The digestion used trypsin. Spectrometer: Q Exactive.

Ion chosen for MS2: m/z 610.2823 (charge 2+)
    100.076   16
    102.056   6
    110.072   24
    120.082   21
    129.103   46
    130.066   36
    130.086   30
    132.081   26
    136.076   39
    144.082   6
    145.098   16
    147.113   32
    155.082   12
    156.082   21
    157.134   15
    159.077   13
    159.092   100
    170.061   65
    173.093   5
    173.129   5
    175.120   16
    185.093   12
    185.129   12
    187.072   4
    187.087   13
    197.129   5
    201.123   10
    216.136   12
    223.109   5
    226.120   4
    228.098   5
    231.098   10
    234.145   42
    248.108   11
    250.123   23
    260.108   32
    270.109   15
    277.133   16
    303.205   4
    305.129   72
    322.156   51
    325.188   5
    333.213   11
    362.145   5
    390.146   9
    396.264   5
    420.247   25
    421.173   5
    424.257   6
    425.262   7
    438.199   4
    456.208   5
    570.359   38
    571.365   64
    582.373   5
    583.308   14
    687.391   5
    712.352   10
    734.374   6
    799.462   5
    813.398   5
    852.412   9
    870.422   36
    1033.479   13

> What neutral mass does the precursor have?
It comes to 1218.550 Da, via (m/z − 1.00728) × 2.

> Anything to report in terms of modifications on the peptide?
No, there is none to report.

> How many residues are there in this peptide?
Residue count: 10.

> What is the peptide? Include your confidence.
WYGTEYSVSK (prob. 0.99)

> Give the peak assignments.
102.06 (Imm-E) | 129.10 (y1-H2O) | 130.09 (y1-NH3) | 136.08 (Imm-Y) | 147.11 (y1) | 159.09 (Imm-W) | 216.14 (y2-H2O) | 234.15 (y2) | 322.16 (a2) | 333.21 (y3) | 420.25 (y4) | 583.31 (y5) | 712.35 (y6) | 813.40 (y7) | 852.41 (y8-H2O) | 870.42 (y8) | 1033.48 (y9)

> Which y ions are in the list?
y1, y2, y3, y4, y5, y6, y7, y8 and y9.

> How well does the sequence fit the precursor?
The theoretical value, m/z 610.2851, yields a relative error of -4.6 ppm.

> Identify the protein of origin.
A-pheromone processing metallopeptidase Ste23 (NCU00481, Q7RWU6), residues 667 to 676.